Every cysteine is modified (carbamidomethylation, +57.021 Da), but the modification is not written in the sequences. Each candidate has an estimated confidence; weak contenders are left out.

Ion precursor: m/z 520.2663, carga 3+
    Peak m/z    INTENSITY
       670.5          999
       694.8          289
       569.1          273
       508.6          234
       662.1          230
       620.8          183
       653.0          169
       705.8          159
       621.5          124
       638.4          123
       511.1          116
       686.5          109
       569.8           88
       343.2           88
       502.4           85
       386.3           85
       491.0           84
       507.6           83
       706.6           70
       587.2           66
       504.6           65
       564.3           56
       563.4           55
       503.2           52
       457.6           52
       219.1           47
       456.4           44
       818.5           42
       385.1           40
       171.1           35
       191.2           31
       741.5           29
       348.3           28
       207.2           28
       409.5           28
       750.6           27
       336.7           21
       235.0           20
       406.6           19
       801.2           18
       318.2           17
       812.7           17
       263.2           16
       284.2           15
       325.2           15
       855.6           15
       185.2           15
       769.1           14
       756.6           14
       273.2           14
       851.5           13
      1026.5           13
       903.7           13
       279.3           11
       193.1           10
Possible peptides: {"AVLTDIQNGNFSNR(+10)": "99%"}
Modified residues: a heavy SILAC label on R14; Chemical formula: C59[13C]6H105N17[15N]4O23; Monoisotopic mass: 1557.7775 Da; Cleavages seen: 6 of 13; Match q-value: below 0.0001; Taxon: Staphylococcus aureus
Fragment assignments: 171.1 -> b2, 385.1 -> b4, 386.3 -> y3, 587.2 -> b11²⁺, 638.4 -> y11²⁺, 694.8 -> y12²⁺, 741.5 -> b7, 818.5 -> y7, 1026.5 -> b10

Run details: This sample is of Staphylococcus aureus subsp. aureus str. Newman origin. The sample: strain: Newman; material: cells; medium: chemically defined medium without methionine; treatment: methionine addition after methionine deprivation; dose: 10 mM methionine. Protein cleavage by trypsin. Low-resolution MS/MS; allow 0.5 m/z on fragment masses.